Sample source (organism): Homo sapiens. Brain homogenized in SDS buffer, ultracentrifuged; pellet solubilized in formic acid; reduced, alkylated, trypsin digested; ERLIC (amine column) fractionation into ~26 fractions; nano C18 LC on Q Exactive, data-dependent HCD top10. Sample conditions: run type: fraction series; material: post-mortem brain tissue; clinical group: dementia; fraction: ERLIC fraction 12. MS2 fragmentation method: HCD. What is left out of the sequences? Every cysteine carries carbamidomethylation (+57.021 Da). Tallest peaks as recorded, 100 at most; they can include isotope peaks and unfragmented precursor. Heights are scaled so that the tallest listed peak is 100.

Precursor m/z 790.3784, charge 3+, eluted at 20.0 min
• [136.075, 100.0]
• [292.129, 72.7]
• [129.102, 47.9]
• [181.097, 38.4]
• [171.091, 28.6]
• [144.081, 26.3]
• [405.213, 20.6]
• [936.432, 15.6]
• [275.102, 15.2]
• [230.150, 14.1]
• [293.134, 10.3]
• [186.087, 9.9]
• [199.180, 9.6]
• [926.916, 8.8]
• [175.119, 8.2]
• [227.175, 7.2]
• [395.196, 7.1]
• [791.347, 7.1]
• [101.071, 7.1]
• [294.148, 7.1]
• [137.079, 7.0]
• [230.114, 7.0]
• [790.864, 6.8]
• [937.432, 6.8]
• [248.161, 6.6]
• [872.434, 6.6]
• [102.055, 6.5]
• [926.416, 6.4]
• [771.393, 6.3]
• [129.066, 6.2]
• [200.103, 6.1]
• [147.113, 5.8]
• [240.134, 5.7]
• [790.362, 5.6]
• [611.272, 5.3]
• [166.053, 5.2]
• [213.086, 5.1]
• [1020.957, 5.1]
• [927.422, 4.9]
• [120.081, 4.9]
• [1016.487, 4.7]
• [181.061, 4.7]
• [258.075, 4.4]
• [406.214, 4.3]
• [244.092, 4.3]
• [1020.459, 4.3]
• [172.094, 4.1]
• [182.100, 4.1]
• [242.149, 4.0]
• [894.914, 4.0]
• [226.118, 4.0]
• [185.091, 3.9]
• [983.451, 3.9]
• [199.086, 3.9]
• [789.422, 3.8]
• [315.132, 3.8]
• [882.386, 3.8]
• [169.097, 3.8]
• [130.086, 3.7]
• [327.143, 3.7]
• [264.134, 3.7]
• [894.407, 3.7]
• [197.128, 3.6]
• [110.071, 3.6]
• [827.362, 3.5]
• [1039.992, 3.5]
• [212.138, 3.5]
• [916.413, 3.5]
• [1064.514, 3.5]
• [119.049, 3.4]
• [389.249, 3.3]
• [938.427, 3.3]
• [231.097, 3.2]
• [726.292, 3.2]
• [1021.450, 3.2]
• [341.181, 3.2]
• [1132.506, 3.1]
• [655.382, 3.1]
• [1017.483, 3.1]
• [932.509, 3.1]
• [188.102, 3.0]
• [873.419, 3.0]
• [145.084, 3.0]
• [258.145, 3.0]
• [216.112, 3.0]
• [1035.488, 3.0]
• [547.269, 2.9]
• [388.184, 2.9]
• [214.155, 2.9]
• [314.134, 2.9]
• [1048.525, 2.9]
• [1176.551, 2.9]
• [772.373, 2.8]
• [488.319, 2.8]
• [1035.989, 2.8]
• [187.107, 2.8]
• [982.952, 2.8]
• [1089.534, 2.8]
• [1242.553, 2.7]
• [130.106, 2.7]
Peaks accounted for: y1 +M(+15.99) at 166.053 | y2 +K at 294.148 | y3 +T at 395.196 | y5 +SE at 611.272 | y6 +D at 726.292 | y8 +PI at 936.432 | y9 +K at 1064.514 | y16^2 at 926.416 | y17^2 +I at 982.952 | b2 +YQ at 292.129 | b3 +L at 405.213 | b10 at 1176.551 | y2-CH4SO at 230.150 | y5-CH4SO at 547.269 | y8-CH4SO at 872.434 | y15-NH3^2 at 882.386 | b2-NH3 at 275.102 | b3-NH3 at 388.184 | a2 at 264.134 | internal AQD at 315.132 | Imm-Q at 101.071 | Imm-E at 102.055 | Imm-Y at 136.075 | Imm-Y isotope at 137.079 | b2 isotope at 293.134 | b3 isotope at 406.214 | y16^2 isotope at 926.916 | y16^2 2nd isotope at 927.422 | y8 isotope at 937.432 | y8 2nd isotope at 938.427 | y17^2 isotope at 983.451
Match: YQLIAQDNETEKPIDSETKM(+15.99)
Estimated confidence: very strong
Mods: oxidation on M20; Elemental formula: C100H161N25O39S; Theoretical neutral mass: 2368.1104 Da; Precursor mass error: +1.2 ppm; Explained intensity: 47%; Species: Homo sapiens